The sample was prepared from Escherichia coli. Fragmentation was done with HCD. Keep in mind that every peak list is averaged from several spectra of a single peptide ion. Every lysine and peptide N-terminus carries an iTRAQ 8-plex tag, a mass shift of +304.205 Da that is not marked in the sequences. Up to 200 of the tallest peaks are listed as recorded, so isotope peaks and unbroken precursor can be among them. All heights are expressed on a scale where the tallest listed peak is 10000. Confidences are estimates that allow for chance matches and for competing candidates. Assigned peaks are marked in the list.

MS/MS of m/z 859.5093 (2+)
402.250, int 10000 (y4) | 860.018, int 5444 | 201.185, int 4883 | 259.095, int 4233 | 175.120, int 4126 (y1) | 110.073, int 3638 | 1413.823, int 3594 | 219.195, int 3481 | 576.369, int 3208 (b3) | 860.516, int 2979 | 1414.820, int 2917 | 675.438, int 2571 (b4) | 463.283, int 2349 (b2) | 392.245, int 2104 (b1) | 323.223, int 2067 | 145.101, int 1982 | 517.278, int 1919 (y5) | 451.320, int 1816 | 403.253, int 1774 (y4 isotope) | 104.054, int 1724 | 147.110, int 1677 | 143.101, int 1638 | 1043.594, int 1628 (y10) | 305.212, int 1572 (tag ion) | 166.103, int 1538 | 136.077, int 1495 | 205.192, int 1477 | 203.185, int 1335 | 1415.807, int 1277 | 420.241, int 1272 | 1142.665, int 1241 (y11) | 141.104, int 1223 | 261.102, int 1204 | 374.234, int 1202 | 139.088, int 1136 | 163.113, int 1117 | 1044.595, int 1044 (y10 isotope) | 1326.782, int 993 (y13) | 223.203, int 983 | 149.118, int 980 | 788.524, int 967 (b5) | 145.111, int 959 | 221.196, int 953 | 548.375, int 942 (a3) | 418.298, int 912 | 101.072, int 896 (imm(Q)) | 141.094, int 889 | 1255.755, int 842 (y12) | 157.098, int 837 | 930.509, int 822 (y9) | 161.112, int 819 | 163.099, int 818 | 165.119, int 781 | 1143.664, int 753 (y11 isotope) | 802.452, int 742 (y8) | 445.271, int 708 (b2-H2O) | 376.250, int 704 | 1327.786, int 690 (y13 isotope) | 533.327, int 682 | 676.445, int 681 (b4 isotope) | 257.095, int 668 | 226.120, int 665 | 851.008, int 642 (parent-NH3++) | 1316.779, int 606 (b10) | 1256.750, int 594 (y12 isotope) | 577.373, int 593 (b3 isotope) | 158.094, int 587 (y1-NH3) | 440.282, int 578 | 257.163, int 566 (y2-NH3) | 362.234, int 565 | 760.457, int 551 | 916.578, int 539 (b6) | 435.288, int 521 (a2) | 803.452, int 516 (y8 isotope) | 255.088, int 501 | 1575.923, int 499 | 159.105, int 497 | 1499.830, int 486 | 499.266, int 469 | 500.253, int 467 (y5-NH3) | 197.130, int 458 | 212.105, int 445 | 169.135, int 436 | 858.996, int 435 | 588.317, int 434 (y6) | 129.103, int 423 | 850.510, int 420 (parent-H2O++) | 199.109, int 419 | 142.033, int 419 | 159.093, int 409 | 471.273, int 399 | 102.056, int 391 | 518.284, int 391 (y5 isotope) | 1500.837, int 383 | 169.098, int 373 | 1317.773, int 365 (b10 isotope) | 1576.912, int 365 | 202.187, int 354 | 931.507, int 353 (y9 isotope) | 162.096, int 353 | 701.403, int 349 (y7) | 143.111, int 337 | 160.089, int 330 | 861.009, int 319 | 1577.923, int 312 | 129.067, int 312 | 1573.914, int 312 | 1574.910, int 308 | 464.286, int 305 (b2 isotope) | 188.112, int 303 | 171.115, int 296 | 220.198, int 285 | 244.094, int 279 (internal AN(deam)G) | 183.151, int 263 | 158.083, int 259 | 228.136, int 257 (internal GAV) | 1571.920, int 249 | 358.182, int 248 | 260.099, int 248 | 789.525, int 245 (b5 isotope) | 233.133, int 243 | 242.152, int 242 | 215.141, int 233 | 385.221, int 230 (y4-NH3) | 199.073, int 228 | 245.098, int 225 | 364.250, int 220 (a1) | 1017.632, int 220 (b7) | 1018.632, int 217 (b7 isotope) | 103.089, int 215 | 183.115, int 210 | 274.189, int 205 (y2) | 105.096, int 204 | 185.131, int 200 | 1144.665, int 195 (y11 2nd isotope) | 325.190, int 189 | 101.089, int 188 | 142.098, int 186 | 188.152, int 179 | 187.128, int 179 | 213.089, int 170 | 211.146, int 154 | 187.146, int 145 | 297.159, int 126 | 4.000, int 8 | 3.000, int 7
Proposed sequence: SALVIQTLAN(deam)GAVR (99%)
Modifications: deamidation on N10 | Chemical formula: C68[13C]7H132N21[15N]O23 | Cleavages seen: 12 of 13 | From protein: Tol-Pal system protein TolB (tolB, P0A855) | Species: Escherichia coli | Stretches of unproven order: G11-A12